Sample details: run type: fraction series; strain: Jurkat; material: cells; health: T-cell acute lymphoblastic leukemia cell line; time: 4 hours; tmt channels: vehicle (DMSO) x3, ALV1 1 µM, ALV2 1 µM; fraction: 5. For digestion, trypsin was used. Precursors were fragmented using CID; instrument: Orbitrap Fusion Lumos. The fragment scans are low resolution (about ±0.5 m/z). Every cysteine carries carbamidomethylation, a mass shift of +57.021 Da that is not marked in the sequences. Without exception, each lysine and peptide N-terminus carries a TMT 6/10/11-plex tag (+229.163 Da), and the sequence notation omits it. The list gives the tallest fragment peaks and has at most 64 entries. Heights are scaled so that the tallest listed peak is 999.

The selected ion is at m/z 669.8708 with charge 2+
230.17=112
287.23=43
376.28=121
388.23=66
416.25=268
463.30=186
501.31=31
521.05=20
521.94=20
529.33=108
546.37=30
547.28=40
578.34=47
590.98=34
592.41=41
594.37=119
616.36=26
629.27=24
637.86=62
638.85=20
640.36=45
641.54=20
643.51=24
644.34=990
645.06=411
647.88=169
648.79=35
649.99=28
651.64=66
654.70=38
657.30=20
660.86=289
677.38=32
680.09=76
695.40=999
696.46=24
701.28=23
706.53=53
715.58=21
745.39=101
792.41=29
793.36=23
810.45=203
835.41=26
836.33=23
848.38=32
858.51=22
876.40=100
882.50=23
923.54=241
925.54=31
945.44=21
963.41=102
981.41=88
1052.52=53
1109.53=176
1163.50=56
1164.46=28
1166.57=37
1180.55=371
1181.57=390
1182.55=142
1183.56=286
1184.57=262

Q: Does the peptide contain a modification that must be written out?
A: Nope.

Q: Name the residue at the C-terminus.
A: Lysine, written K.

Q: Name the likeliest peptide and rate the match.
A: GELDTMSK
Estimated probability: 99%
Competing matches: nothing close

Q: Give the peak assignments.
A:
  287.23 b1
  376.28 y1
  388.23 a2
  416.25 b2
  463.30 y2
  501.31 a3
  529.33 b3
  594.37 y3
  616.36 a4
  644.34 b4
  660.86 p-H2O++
  677.38 y4-H2O
  695.40 y4
  696.46 y4 isotope
  745.39 b5
  792.41 y5-H2O
  810.45 y5
  858.51 b6-H2O
  876.40 b6
  923.54 y6
  945.44 b7-H2O
  963.41 b7
  1052.52 y7

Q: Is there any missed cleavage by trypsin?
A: No missed sites.